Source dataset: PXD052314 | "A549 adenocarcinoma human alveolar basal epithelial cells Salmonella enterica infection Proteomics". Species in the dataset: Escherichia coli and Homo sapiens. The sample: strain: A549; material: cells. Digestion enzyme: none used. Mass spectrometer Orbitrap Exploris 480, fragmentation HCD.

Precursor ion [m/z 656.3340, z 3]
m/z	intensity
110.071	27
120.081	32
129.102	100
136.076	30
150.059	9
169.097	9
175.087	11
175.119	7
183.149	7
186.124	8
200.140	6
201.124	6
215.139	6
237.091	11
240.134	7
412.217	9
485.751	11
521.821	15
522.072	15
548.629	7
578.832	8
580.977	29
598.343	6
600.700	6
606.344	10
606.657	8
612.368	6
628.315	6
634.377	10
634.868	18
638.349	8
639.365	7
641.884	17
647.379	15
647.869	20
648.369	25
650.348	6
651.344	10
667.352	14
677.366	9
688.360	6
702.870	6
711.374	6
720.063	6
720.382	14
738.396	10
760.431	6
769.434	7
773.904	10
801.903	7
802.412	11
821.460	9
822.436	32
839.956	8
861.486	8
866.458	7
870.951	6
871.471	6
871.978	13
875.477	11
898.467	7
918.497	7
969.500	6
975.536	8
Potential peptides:
#1 MRNKSAYFAEKLYKSM (0.99)
Error: -0.2 ppm | Explained intensity: 17% | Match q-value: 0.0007 | From protein: Annexin A4 (ANXA4, P09525) | Residues: 243-258 | Order not shown by the fragments: M1-A6, Y7-F8, K11-L12
Fragment assignments: 120.081 -> F immonium; 136.076 -> Y immonium; 150.059 -> y1; 237.091 -> y2; 688.360 -> b6; 711.374 -> b12-H2O²⁺; 720.382 -> b12²⁺; 769.434 -> y6; 801.903 -> b13²⁺; 898.467 -> y7; 969.500 -> y8